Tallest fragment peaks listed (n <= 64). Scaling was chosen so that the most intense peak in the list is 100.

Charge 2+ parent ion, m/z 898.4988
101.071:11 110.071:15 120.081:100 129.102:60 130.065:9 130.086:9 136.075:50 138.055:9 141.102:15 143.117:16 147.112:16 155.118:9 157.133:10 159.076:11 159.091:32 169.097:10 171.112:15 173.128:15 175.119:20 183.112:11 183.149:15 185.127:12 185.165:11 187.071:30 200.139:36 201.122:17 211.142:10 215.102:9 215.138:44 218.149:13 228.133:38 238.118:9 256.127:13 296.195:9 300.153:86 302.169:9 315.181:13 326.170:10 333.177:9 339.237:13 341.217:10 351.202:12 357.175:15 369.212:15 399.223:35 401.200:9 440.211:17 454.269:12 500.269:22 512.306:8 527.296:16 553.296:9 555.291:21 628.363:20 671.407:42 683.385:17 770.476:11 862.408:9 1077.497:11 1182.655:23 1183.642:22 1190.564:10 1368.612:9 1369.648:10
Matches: unknown

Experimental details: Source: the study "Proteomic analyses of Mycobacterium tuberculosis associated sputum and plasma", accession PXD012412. The study's record names Mycobacterium tuberculosis and Homo sapiens. Conditions of this sample: extract: FASP tryptic digest. The sample was digested using trypsin. These are HCD spectra acquired on Q Exactive.